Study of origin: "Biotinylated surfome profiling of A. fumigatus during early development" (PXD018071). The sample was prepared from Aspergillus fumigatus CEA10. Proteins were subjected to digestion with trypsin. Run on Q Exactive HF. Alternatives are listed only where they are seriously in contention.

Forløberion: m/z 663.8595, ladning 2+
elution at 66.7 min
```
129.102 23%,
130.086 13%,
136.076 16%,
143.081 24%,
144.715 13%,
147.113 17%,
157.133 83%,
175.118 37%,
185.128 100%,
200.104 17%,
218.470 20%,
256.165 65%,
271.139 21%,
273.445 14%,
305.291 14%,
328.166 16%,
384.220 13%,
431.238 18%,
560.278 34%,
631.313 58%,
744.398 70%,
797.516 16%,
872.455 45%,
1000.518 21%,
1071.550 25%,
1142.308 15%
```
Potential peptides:
1) ALAAQQLAEQQR: 0.99
Calculated monoisotopic mass: 1325.7052 Da
Bond coverage: 9 of 11
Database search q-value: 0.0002
Precursor neutral mass: 1325.704 Da
Peak annotations: 185.128 b(2), 157.133 a(2), 744.398 y(6), 256.165 b(3), 631.313 y(5), 872.455 y(7), 175.118 y(1), 560.278 y(4), 1071.550 y(9), 143.081 AA internal, 1000.518 y(8), 271.139 AAQ internal, 431.238 y(3), 200.104 AQ internal, 384.220 LAAQ internal